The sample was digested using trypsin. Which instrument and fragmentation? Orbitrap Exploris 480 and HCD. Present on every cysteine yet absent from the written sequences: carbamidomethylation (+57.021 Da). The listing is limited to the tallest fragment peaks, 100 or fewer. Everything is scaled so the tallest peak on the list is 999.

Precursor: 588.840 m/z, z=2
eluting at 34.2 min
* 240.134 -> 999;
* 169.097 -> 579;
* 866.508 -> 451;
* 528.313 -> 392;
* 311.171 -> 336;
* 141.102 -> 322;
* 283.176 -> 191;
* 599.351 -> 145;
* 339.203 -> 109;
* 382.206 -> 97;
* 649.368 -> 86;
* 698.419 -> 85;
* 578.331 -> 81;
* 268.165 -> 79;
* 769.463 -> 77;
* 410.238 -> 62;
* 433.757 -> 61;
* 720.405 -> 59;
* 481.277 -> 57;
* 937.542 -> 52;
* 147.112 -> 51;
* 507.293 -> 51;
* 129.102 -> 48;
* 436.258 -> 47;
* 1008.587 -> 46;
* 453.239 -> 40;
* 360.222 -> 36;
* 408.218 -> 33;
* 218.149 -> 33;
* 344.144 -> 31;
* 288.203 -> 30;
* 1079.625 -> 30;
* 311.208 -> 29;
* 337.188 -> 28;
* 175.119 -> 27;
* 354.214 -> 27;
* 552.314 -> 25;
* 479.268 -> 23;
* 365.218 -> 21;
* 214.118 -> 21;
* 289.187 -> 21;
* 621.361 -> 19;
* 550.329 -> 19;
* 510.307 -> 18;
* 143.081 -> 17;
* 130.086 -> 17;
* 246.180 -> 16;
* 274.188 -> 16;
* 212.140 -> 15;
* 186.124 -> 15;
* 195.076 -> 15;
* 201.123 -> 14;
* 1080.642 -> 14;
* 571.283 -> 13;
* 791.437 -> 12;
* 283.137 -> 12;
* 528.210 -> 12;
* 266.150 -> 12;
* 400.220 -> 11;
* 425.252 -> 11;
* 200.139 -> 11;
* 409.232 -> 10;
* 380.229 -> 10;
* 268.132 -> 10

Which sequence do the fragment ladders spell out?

The 2+ precursor at m/z 588.840 corresponds to a neutral mass of 1175.665 Da.

y series, reading in from the C-terminus, initial value water plus a proton (19.018):
y1 147.112: +128.094 = K
y2 218.149: +71.037 = A
y3 289.187: +71.038 = A
y4 360.222: +71.035 = A
y6 528.313: +168.091 = maybe A + P; order not shown
y7 599.351: +71.038 = A
y8 698.419: +99.068 = V
y9 769.463: +71.044 = A
y10 866.508: +97.045 = P
y11 937.542: +71.034 = A
y12 1008.587: +71.045 = A
y13 1079.625: +71.038 = A
MH+ - last y ion: 97.05 = P

b fragments, read from the N-terminus, starting with one proton (1.007):
b2 169.097: +168.090 = maybe A + P; order not shown
b3 240.134: +71.037 = A
b4 311.171: +71.037 = A
b5 408.218: +97.047 = P
b6 479.268: +71.050 = A
b7 578.331: +99.063 = V
b8 649.368: +71.037 = A

The steps fix PAAAPAVA[gap 168.091]AAAK, where a mass stands for residues that they leave open.

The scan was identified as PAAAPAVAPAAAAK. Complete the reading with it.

- PA: calculated 168.090, observed 168.091
The whole peptide comes to 1175.666 Da, against 1175.665 measured.

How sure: very strong
Marked peaks:
129.10: y1-H2O
130.09: y1-NH3
141.10: a2
143.08: internal-AA
147.11: y1
169.10: b2
200.14: y2-H2O
201.12: y2-NH3
212.14: a3
214.12: internal-AAA
218.15: y2
240.13: b3
268.17: internal-PAV
283.18: a4
289.19: y3
311.17: b4
339.20: internal-APAV
360.22: y4
380.23: a5
382.21: internal-PAAAA
408.22: b5
425.25: y10-NH3++
433.76: y10++
436.26: internal-PAVAP
479.27: b6
507.29: internal-PAVAPA
528.31: y6
578.33: b7
599.35: y7
649.37: b8
698.42: y8
769.46: y9
866.51: y10
937.54: y11
1008.59: y12
1079.63: y13